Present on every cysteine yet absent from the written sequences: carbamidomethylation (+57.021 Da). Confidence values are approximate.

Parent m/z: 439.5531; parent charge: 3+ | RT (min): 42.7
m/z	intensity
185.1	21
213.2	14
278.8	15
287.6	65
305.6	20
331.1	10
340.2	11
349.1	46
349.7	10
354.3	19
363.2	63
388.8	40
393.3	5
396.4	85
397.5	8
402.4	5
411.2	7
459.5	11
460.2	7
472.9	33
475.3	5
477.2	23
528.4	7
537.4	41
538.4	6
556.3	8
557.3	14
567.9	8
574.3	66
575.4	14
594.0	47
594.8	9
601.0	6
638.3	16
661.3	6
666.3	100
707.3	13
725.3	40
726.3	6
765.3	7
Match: EIHIYSPNTDK - 0.99
Modified residues: none; Formula: C58H89N15O20; Theoretical neutral mass: 1315.6408 Da; Precursor error: -2.5 ppm; Intensity explained: 38%; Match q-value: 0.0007; Precursor neutral mass: 1315.637 Da; Residues whose order the peaks leave open: I2-Y5, D10-K11
Peaks accounted for: 363.2 is y3, 477.2 is y4, 574.3 is y5, 287.6 is y5++, 661.3 is y6, 331.1 is y6++, 594.0 is y10++, 528.4 is b9++, 556.3 is y5-H2O, 557.3 is y5-NH3, 278.8 is y5-H2O++, 475.3 is b4-H2O, 638.3 is b5-H2O, 575.4 is y5 isotope

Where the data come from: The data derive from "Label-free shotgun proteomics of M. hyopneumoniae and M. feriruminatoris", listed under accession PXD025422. The study covers Mesomycoplasma hyopneumoniae 232 and Mycoplasma feriruminatoris. Proteins were subjected to digestion with trypsin. Note that the data were acquired on LTQ Orbitrap Velos with CID fragmentation. Fragment masses are of low resolution, good to about 0.5 m/z.